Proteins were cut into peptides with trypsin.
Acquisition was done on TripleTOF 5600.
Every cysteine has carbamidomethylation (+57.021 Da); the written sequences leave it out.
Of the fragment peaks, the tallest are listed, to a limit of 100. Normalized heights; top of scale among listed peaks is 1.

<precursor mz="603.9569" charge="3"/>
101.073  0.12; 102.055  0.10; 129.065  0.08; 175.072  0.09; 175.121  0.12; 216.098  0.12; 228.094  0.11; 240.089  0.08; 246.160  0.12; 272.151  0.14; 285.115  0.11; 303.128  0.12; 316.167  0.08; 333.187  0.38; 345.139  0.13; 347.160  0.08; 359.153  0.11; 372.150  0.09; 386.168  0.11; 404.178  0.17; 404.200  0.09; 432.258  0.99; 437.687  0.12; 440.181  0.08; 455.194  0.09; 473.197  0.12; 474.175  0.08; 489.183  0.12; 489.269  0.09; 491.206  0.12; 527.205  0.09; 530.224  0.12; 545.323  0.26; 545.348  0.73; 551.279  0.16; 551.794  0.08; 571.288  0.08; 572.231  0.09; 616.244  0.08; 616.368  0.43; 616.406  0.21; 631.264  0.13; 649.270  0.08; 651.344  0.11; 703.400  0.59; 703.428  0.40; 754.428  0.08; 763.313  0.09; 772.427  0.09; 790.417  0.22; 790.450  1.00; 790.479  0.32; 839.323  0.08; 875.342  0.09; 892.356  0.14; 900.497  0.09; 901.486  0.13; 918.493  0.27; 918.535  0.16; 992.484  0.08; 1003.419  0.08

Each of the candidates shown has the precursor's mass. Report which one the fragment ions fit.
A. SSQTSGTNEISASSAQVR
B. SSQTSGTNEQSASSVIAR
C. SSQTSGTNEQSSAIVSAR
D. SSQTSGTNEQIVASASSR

C - SSQTSGTNEQSSAIVSAR.

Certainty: 99%
Annotated peaks: 102.055 is immonium E, 175.072 is b2, 175.121 is y1, 216.098 is internal SQ, 246.160 is y2, 285.115 is b3-H2O, 303.128 is b3, 316.167 is y3-NH3, 333.187 is y3, 345.139 is internal TNE, 372.150 is internal NEQ, 386.168 is b4-H2O, 404.178 is b4, 432.258 is y4, 473.197 is b5-H2O, 474.175 is b5-NH3, 491.206 is b5, 530.224 is b6-H2O, 545.348 is y5, 616.368 is y6, 631.264 is b7-H2O, 649.270 is b7, 703.400 is y7, 763.313 is b8, 772.427 is y8-H2O, 790.450 is y8, 875.342 is b9-NH3, 892.356 is b9, 900.497 is y9-H2O, 901.486 is y9-NH3, 918.493 is y9